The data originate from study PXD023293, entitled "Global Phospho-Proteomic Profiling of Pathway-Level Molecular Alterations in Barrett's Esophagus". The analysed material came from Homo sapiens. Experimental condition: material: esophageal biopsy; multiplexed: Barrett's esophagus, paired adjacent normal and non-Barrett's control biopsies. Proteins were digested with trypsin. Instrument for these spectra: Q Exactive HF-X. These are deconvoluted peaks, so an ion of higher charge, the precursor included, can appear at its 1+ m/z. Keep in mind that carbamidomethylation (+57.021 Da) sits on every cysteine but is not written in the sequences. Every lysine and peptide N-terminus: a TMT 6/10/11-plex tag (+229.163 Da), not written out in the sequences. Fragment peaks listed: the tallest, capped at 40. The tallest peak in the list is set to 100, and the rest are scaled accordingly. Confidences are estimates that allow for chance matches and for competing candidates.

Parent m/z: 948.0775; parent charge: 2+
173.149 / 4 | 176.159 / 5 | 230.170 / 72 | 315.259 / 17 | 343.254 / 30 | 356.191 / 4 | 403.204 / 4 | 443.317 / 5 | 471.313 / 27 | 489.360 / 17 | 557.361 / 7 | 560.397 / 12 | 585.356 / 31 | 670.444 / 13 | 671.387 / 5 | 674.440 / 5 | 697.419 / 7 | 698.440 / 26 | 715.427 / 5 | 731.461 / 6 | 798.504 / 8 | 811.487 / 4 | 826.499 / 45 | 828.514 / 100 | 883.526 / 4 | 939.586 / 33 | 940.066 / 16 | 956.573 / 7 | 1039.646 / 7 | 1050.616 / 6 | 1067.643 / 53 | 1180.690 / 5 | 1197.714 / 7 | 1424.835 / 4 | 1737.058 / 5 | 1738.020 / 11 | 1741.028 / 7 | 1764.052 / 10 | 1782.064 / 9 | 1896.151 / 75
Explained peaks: 230.170 -> cleaved tag, 315.259 -> a1, 343.254 -> b1, 356.191 -> internal QNL, 443.317 -> a2, 471.313 -> b2, 489.360 -> y2, 557.361 -> a3, 560.397 -> y3, 585.356 -> b3, 670.444 -> a4, 674.440 -> y4, 697.419 -> internal PGNAK, 698.440 -> b4, 731.461 -> y5, 798.504 -> a5, 811.487 -> y6-NH3, 826.499 -> b5, 828.514 -> y6, 939.586 -> b6, 956.573 -> y7, 1039.646 -> a7, 1050.616 -> b7-NH3, 1067.643 -> b7, 1180.690 -> y9-NH3, 1197.714 -> y9, 1424.835 -> y11, 1764.052 -> b12
Putative peptide: LQNLQLQPGNAKL, 99%
Modified residues: only the fixed ones
Calculated mass: 1894.1406 Da
Matched intensity: 79%
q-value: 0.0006
Protein match: Sterol carrier protein 2 (SCP2, P22307)
Position in protein: 535-547
Taxon: Homo sapiens